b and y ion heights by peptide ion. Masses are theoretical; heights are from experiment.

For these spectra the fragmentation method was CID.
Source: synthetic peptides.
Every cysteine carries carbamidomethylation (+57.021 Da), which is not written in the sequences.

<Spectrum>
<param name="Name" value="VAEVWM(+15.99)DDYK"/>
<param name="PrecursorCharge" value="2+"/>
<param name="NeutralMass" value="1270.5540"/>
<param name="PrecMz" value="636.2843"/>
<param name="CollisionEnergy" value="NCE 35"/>
<masses>300.155 310.176 399.224 425.203 437.176 486.710 540.230 551.232 585.303 586.750 687.265 732.339 847.365 873.345 962.392 972.413 1101.456 1125.456 1172.493</masses>
<heights>23 15 20 4 7 2 14 20 9 12 25 6 3 100 18 41 34 7 5</heights>
<ann>"b3" "y2" "b4" "y3" "y6^2+" "y7^2+" "y4" "y8^2+" "b5" "y9^2+" "y5" "b6" "b7" "y6" "b8" "y7" "y8" "b9" "y9"</ann>
</Spectrum>

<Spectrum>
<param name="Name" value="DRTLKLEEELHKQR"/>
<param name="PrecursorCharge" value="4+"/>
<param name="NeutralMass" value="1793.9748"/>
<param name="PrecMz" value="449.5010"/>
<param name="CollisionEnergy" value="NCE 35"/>
<masses>175.119 187.095 216.140 243.637 270.824 272.135 284.669 286.168 303.178 307.685 313.838 329.182 341.211 356.853 364.227 372.196 373.183 394.547 405.733 409.891 428.748 431.272 437.246 470.254 474.940 486.267 493.269 498.275 508.623 534.775 540.962 557.791 560.657 568.331 591.317 614.362 655.365 681.415 682.862 727.446 810.458</masses>
<heights>18 8 5 10 3 8 38 8 20 3 5 3 57 16 39 11 13 25 46 15 20 90 66 46 7 41 13 20 15 100 15 21 16 21 57 57 10 5 11 2 2</heights>
<ann>"y1" "b3^2+" "y3^2+" "b4^2+" "y6^3+" "b2" "y4^2+" "b7^3+" "y2" "b5^2+" "y7^3+" "b8^3+" "y5^2+" "y8^3+" "b6^2+" "b9^3+" "b3" "y9^3+" "y6^2+" "b10^3+" "b7^2+" "y3" "y10^3+" "y7^2+" "y11^3+" "b4" "b8^2+" "b12^3+" "y12^3+" "y8^2+" "b13^3+" "b9^2+" "y13^3+" "y4" "y9^2+" "b5" "y10^2+" "y5" "b11^2+" "b6" "y6"</ann>
</Spectrum>

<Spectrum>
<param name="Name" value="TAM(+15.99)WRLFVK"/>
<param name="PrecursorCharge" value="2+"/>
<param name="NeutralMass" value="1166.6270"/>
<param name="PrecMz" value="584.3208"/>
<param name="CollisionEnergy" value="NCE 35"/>
<masses>246.181 393.250 461.734 498.278 506.334 533.797 662.435 775.392 848.514 922.460 995.549 1021.529</masses>
<heights>18 9 9 64 18 27 27 18 27 64 9 100</heights>
<ann>"y2" "y3" "b7^2+" "y7^2+" "y4" "y8^2+" "y5" "b6" "y6" "b7" "y7" "b8"</ann>
</Spectrum>

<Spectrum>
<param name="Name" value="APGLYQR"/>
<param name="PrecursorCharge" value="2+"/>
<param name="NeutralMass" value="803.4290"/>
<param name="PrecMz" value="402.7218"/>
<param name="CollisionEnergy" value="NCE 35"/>
<masses>169.097 175.119 226.119 303.178 318.677 339.203 367.203 466.241 502.266 579.325 636.346 733.399</masses>
<heights>7 2 3 4 2 9 100 31 2 4 37 2</heights>
<ann>"b2" "y1" "b3" "y2" "y5^2+" "b4" "y6^2+" "y3" "b5" "y4" "y5" "y6"</ann>
</Spectrum>

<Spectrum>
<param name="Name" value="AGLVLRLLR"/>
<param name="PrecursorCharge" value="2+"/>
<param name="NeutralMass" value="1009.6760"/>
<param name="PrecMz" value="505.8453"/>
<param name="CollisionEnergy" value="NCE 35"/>
<masses>175.119 242.150 288.203 335.740 341.218 362.247 385.274 401.287 441.816 454.302 470.327 557.388 610.404 670.472 723.488 769.541 836.572</masses>
<heights>50 37 9 3 11 2 8 26 9 5 12 5 29 8 23 4 100</heights>
<ann>"y1" "b3" "y2" "y5^2+" "b4" "b7^2+" "y6^2+" "y3" "y7^2+" "b5" "y8^2+" "y4" "b6" "y5" "b7" "y6" "b8"</ann>
</Spectrum>

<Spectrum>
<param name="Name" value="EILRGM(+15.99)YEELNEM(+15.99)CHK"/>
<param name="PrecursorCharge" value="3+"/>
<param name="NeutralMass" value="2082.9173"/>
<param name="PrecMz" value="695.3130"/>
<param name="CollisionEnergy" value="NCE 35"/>
<masses>284.172 417.665 440.223 444.202 474.207 504.745 512.319 538.729 569.341 591.238 603.250 625.808 682.829 684.782 716.376 720.280 747.351 786.810 820.868 834.323 879.439 921.403 947.407 969.413 1008.482 1076.450 1137.525 1250.609</masses>
<heights>9 27 36 18 45 18 27 36 27 45 36 36 27 36 18 36 27 9 18 100 27 36 45 45 27 18 45 9</heights>
<ann>"y2" "y6^2+" "b7^2+" "y3" "y7^2+" "b8^2+" "b4" "y8^2+" "b5" "y4" "y9^2+" "b10^2+" "b11^2+" "y10^2+" "b6" "y5" "b12^2+" "y12^2+" "b13^2+" "y6" "b7" "y14^2+" "y7" "b15^2+" "b8" "y8" "b9" "b10"</ann>
</Spectrum>